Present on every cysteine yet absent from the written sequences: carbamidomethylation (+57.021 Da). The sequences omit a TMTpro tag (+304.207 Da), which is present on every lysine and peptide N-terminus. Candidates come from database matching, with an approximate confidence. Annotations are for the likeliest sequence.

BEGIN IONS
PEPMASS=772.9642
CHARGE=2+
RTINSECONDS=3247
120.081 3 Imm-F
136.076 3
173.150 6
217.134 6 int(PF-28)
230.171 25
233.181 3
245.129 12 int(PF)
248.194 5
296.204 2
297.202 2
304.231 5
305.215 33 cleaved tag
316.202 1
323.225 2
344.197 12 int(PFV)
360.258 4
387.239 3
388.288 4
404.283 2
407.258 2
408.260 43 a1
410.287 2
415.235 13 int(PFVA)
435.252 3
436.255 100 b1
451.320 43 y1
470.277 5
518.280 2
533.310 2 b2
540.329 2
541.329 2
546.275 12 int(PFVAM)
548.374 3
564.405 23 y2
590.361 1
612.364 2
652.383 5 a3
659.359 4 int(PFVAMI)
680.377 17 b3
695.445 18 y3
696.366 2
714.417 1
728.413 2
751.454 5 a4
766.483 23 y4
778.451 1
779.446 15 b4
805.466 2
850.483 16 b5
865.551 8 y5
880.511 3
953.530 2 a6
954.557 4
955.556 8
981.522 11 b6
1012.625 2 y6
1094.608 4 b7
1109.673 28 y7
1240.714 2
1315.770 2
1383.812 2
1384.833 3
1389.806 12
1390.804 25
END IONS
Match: MPFVAMIK
Estimated confidence: confident, 99%
Monoisotopic mass: 1543.9116 Da
Error: +1.5 ppm
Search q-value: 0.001
Protein's organism: Homo sapiens
Observed mass: 1543.914 Da
Specificity: one end was not made by the enzyme

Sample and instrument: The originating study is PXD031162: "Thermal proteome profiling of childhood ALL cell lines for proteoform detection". The sample derives from Homo sapiens. Digestion of the proteins employed trypsin. Fragmentation was carried out by HCD, with Q Exactive HF as the instrument.